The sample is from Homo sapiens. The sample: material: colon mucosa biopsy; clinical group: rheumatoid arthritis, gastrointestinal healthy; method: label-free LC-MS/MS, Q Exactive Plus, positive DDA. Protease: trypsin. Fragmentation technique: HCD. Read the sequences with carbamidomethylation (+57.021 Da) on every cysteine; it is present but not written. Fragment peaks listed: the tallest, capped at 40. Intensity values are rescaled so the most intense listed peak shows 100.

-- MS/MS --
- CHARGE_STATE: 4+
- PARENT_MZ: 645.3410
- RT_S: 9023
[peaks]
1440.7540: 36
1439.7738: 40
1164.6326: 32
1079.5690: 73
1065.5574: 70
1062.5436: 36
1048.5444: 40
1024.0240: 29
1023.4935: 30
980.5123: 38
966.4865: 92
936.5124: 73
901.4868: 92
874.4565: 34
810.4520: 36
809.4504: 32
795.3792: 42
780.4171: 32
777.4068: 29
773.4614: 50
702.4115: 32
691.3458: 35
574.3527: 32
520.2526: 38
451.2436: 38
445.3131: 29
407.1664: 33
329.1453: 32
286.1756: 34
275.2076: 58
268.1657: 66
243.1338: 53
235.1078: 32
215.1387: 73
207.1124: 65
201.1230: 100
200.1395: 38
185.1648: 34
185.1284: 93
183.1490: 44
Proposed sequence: AITVFSPDGHLFQVEYAQEAVKK picked at isotope +1 (confidence 0.80); or AITVFSPDGHLFQ(+0.98)VEYAQEAVKK (confidence 0.10)
Observed mass: 2577.335 Da (M+1 peak)
Ion assignments under the best match:
185.1284 b2+
268.1657 b3-H2O+
275.2076 y2+
286.1756 b3+
329.1453 internal-AQE
407.1664 internal-PDGH
445.3131 y4+
520.2526 internal-PDGHL
574.3527 y5+
702.4115 y6+
773.4614 y7+
936.5124 y8+
1048.5444 y9-NH3+
1065.5574 y9+
1164.6326 y10+
1439.7738 y12+